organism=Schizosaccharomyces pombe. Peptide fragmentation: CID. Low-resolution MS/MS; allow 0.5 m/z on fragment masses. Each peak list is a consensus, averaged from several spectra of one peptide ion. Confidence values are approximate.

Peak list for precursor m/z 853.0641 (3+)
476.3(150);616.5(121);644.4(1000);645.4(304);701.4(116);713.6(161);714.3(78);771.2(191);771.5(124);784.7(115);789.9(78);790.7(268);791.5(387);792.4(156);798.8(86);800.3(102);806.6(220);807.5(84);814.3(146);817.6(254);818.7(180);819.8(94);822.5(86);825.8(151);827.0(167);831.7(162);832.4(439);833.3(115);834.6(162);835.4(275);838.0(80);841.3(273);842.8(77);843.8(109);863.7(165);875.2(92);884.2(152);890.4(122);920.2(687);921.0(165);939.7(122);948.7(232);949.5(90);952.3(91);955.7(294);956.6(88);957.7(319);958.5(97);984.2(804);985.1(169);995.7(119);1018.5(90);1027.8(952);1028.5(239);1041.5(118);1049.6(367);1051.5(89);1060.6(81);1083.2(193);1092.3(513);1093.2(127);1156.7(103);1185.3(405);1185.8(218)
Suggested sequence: TSGEESGAINADHGPPM[Oxidation]VFPAPFGR (0.99)
Molecular formula: C111H165N31O37S
Theoretical neutral mass: 2556.1703 Da
Matched intensity: 59%
Cleavages seen: 16 of 24
Order not fixed by the main ion series: T1-S2, H13-G14, P15-M17, P20-A21, P22-R25
Fragment matches:
476.3	y4
616.5	y11^2+
644.4	y6
645.4	y6 isotope
701.4	b8-H2O
713.6	y13^2+
771.2	y14^2+
791.5	y7
792.4	y7 isotope
806.6	y15^2+
832.4	b9
833.3	b9 isotope
834.6	b17^2+
863.7	y16^2+
884.2	b18^2+
890.4	y8
920.2	y17^2+
955.7	y18^2+
957.7	b19^2+
984.2	y19^2+
1027.8	y20^2+
1041.5	b21^2+
1092.3	y21^2+
1156.7	y22^2+
1185.3	y23^2+